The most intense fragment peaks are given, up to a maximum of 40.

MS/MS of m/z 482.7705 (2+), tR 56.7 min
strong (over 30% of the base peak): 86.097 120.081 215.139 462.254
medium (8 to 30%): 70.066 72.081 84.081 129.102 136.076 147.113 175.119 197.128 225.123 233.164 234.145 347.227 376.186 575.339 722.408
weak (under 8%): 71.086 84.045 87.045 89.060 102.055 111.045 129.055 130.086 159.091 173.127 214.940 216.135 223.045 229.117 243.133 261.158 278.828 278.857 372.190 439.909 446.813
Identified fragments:
mz,ion
147.113,y1+
234.145,y2+
347.227,y3+
462.254,y4+
575.339,y5+
722.408,y6+
243.133,b2+
129.102,y1-H2O+
130.086,y1-NH3+
216.135,y2-H2O+
225.123,b2-H2O+
372.190,b3-H2O+
102.055,a1+
215.139,a2+
229.117,int. LD
233.164,int. LF-CO
261.158,int. LF
376.186,int. FLD
84.045,Imm-E-H2O
84.081,Imm-K-NH3
86.097,Imm-L/I
120.081,Imm-F
Best match: ELFLDLSK
Confidence: 99%
Runners-up: none found
Modifications: none | Calculated mass: 963.5277 Da | Error: -1.3 ppm | Explained intensity: 79% | Bond coverage: 6 of 7 | Protein's organism: Saccharomyces cerevisiae | Order not shown by the fragments: E1-L2

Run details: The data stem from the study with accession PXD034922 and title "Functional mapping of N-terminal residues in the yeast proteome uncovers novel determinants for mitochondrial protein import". Source organism: Saccharomyces cerevisiae. Sample conditions: strain: BY4741; material: cells; genotype: ARD1-protein A tagged; treatment: bait Ard1p (NatA); extract: IgG affinity purification of translating ribosomes (sel-TRAP). The proteins underwent trypsin digestion. Acquisition details: instrument Q Exactive, fragmentation HCD.